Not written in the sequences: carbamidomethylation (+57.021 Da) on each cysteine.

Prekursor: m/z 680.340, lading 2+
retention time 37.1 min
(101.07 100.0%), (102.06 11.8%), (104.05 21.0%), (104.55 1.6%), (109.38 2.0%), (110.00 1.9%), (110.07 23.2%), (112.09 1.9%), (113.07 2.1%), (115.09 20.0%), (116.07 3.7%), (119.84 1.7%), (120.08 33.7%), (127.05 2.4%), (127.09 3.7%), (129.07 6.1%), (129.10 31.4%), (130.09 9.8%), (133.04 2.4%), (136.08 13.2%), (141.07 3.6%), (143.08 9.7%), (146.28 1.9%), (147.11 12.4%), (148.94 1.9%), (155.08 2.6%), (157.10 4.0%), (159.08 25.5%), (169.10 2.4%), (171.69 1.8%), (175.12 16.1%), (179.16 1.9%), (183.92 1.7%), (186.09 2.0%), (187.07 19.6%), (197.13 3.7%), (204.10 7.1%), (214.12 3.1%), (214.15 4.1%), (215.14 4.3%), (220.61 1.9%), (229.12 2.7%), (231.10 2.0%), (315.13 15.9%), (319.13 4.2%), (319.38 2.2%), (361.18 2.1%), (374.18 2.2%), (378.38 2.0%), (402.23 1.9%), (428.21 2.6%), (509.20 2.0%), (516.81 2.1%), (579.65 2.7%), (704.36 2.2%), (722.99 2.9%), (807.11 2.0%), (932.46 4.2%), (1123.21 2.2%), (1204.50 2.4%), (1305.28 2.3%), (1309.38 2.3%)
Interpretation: DAQIIDELTGER, probability 95%
Mods: none
Elemental formula: C56H94N16O23
Intensity explained: 41%
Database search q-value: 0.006
Protein match: Polyribonucleotide nucleotidyltransferase (pnp, A0ABR9Z6Z0)
Measured neutral mass: 1358.665 Da
Residues the ladder does not order: D1-A2, I5-D6, E7-T9, G10-E11
Identified fragments: 101.07 is imm Q | 102.06 is imm E | 112.09 is imm R-NH3 | 159.08 is a2 | 175.12 is y1 | 187.07 is b2 | 315.13 is b3 | 361.18 is y3 | 428.21 is b4 | 704.36 is y6 | 932.46 is y8

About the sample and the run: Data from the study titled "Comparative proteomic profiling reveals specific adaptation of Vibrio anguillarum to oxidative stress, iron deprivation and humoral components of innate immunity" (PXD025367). Sample from Vibrio anguillarum. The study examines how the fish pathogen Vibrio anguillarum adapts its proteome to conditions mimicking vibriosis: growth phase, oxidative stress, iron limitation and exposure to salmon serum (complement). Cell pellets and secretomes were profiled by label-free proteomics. Protease for the digest: trypsin. Instrument: Q Exactive; fragmentation: HCD.